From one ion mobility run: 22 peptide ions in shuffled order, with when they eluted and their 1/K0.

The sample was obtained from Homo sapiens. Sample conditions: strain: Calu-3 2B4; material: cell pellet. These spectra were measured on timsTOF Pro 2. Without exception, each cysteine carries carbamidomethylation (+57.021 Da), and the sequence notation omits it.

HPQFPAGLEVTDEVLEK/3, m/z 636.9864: 41.2 min, 1/K0 0.807
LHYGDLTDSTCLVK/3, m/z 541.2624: 33.5 min, 1/K0 0.802
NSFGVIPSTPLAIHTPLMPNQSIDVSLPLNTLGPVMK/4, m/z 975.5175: 55.0 min, 1/K0 1.101
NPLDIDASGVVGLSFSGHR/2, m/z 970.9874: 44.3 min, 1/K0 1.276
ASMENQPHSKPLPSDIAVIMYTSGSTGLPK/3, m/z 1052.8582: 42.3 min, 1/K0 1.140
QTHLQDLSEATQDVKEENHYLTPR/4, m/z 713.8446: 33.3 min, 1/K0 0.964
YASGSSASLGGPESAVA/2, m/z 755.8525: 30.6 min, 1/K0 0.993
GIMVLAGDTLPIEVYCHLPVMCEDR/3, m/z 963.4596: 52.8 min, 1/K0 1.026
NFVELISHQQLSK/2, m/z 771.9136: 36.6 min, 1/K0 1.078
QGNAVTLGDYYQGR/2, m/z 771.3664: 30.0 min, 1/K0 1.019
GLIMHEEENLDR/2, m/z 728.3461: 25.4 min, 1/K0 0.994
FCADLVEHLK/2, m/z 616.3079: 32.2 min, 1/K0 0.957
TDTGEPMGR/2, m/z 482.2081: 10.9 min, 1/K0 0.781
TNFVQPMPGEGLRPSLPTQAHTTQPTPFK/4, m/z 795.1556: 39.1 min, 1/K0 1.042
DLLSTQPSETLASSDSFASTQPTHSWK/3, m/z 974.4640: 41.4 min, 1/K0 1.144
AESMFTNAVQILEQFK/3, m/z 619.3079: 48.9 min, 1/K0 0.937
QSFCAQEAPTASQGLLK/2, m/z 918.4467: 33.5 min, 1/K0 1.104
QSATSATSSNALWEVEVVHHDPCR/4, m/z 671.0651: 34.1 min, 1/K0 0.903
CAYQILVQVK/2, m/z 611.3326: 36.3 min, 1/K0 0.939
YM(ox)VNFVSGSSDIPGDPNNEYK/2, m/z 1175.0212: 39.1 min, 1/K0 1.212
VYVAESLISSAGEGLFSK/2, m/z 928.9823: 49.1 min, 1/K0 1.156
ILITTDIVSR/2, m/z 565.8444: 44.5 min, 1/K0 0.886